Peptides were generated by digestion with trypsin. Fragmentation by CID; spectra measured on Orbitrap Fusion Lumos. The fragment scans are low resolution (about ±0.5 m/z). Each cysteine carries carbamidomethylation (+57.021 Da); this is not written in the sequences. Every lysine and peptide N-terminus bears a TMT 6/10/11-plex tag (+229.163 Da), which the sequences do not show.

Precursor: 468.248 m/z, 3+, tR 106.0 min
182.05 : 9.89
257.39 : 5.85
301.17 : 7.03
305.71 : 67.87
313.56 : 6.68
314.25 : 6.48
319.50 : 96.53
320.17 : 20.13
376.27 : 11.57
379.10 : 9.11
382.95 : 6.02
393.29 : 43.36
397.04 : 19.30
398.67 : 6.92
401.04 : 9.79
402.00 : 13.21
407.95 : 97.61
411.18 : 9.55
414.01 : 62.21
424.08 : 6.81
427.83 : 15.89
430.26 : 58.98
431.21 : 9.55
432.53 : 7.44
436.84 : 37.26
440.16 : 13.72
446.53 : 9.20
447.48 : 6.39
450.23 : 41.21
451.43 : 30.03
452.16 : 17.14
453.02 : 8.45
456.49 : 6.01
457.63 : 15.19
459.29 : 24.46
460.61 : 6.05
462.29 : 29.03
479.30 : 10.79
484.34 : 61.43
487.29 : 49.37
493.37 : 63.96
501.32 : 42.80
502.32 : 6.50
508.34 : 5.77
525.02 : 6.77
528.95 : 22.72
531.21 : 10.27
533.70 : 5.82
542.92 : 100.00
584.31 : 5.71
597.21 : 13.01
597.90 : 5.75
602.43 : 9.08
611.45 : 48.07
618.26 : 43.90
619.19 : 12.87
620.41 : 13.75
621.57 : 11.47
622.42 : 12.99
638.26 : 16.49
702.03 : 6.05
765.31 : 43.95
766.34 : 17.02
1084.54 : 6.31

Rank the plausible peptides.
AEAHFSLVHY
Certainty: very strong, 99%

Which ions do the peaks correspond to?
- 182.05: y1
- 531.21: y4
- 618.26: y5
- 765.31: y6
- 452.16: y7(2+)
- 487.29: y8(2+)
- 430.26: b2
- 501.32: b3
- 638.26: b4
- 320.17: b4(2+)
- 393.29: b5(2+)
- 436.84: b6(2+)
- 493.37: b7(2+)
- 1084.54: b8
- 542.92: b8(2+)
- 611.45: b9(2+)
- 407.95: b9(3+)
- 620.41: b4-18
- 427.83: b6-18(2+)
- 533.70: b8-18(2+)
- 602.43: b9-18(2+)
- 462.29: parent-18(3+)
- 431.21: b2 M+1
- 502.32: b3 M+1
- 619.19: y5 M+1
- 766.34: y6 M+1

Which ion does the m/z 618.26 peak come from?
Assignment for m/z 618.26: y5, i.e. the last 5 residues (SLVHY), charge 1+.

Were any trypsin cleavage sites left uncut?
No missed sites.

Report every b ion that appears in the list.
b2, b3, b4, b5, b6, b7, b8 and b9.